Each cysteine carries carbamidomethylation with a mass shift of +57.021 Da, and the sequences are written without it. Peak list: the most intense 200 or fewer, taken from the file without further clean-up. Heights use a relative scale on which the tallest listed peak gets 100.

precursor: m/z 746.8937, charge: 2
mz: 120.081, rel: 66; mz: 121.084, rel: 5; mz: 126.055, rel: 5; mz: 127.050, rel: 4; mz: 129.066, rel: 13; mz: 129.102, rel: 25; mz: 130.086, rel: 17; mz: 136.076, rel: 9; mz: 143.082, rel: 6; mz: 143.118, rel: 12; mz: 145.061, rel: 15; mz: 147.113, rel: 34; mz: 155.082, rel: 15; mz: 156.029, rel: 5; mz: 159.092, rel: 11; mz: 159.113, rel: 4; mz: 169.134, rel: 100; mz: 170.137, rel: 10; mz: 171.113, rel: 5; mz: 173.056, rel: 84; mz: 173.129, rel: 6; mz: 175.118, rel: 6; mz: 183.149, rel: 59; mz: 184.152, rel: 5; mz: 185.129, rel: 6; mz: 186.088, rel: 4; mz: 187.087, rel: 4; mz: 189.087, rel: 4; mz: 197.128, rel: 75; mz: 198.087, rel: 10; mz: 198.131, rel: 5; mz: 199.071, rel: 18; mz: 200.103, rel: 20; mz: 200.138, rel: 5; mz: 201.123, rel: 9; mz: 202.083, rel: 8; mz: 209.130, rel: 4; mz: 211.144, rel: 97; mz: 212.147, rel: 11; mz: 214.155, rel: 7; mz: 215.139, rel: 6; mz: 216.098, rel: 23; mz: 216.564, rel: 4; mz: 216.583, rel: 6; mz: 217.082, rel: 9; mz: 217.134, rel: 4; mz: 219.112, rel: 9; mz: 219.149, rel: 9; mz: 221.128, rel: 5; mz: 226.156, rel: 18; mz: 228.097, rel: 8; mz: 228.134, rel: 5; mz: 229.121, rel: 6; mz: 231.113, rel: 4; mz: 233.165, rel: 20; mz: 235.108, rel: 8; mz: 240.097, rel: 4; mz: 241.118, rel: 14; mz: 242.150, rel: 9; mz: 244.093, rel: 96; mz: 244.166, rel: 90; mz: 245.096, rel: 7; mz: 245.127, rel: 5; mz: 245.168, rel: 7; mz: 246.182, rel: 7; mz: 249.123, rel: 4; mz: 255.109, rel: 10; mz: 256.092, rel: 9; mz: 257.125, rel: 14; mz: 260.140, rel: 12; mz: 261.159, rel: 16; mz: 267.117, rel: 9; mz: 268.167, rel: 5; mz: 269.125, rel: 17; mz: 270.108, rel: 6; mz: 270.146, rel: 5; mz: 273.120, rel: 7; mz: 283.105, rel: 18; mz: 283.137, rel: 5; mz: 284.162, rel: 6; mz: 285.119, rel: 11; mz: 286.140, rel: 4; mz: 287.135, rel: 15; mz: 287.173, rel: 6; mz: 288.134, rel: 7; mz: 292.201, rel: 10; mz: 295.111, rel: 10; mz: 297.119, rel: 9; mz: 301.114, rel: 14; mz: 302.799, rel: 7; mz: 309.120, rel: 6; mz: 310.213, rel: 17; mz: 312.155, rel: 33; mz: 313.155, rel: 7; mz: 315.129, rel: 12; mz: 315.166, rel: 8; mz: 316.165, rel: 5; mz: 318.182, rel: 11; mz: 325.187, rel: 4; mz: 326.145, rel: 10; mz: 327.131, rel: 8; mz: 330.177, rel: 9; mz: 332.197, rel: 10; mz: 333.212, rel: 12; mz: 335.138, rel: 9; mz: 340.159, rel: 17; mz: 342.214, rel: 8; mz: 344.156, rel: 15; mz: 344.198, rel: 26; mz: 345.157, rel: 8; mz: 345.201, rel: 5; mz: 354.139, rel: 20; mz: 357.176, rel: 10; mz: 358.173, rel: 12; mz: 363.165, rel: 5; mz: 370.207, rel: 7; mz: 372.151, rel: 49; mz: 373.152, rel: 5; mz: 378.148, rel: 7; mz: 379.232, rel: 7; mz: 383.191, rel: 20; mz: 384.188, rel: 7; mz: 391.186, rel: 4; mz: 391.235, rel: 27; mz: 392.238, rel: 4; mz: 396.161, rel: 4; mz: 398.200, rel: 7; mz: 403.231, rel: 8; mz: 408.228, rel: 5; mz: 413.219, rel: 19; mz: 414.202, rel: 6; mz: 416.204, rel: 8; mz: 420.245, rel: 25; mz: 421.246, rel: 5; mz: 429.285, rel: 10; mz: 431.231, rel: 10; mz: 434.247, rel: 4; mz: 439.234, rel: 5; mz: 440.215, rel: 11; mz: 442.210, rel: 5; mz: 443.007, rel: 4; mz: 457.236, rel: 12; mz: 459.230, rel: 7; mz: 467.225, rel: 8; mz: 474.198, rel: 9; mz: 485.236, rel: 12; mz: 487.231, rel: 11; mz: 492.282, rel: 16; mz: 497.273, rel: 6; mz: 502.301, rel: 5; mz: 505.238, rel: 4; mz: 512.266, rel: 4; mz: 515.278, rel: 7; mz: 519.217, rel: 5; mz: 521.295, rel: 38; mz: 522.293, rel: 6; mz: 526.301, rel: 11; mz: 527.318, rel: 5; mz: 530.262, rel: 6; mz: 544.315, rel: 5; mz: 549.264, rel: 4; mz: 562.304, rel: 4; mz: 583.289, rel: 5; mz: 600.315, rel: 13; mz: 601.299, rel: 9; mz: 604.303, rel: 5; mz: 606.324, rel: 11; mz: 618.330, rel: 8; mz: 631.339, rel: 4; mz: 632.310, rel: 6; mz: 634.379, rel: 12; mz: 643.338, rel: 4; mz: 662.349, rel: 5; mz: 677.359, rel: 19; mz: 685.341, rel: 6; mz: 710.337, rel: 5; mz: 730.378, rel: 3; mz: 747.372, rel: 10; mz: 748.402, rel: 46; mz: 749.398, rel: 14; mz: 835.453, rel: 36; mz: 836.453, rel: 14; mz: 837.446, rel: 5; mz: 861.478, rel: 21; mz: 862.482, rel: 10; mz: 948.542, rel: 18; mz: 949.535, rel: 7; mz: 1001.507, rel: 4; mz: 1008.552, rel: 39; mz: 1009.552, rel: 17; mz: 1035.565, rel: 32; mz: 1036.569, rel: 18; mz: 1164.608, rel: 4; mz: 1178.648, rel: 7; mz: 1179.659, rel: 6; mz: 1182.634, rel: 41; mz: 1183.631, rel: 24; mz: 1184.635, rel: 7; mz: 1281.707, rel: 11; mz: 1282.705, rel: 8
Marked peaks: 147.113 = y1 +K; 244.166 = y2 +P; 391.235 = y3 +F; 492.282 = y4 +T; 606.324 = y5 +N; 677.359 = y6 +A; 861.478 = y8 +LA; 1008.552 = y9 +F; 1178.648 = y11 +GI; 173.056 = b2 +DG; 244.093 = b3 +A; 315.129 = b4 +A; 372.151 = b5 +G; 485.236 = b6 +I; 632.310 = b7 +F; 1001.507 = b11; 129.102 = y1-H2O; 130.086 = y1-NH3; 226.156 = y2-H2O; 297.119 = b4-H2O; 354.139 = b5-H2O; 467.225 = b6-H2O; 145.061 = a2; 216.098 = a3; 287.135 = a4; 344.156 = a5; 200.103 = int GAA; 242.150 = int AGI; 257.125 = int AAN; 318.182 = int GIF; 332.197 = int FLA; 345.157 = int NTF-H2O; 358.173 = int AANT; 363.165 = int NTF; 370.207 = int LAAN; 403.231 = int FLAA; 120.081 = imm. F; 121.084 = imm. F 13C; 245.096 = b3 13C; 245.168 = y2 13C; 373.152 = b5 13C; 392.238 = y3 13C; 862.482 = y8 13C; 1009.552 = y9 13C; 1179.659 = y11 13C
Ranking:
#1 DGAAGIFLAANTFPK | very high, 99%
Calculated mass: 1491.7722 Da
Error: +0.4 ppm
Matched intensity: 34%
Cleavages seen: 12 of 14
Source protein: DNA topoisomerase 1 (topA, B4EW25)
Species: Proteus mirabilis
Precursor neutral mass: 1491.773 Da
Residues the ladder does not order: D1-G2, L8-A9
Probably co-isolated: LPVFSISNITSSVK, charge 2, m/z 746.42; its peaks: 211.144 = b2; 246.182 = y2; 310.213 = b3; 333.212 = y3; 420.245 = y4; 521.295 = y5; 544.315 = b5; 634.379 = y6; 835.453 = y8; 948.542 = y9; 1035.565 = y10; 1182.634 = y11; 1281.707 = y12

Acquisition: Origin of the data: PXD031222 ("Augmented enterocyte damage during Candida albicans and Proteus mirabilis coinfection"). Species in the dataset: Candida albicans and Proteus mirabilis HI4320. Sample details: strain: HI4320; medium: KBM cell culture medium; treatment: none (unconditioned medium); time: 5 h. Proteins were digested with trypsin. Spectra from Q Exactive HF.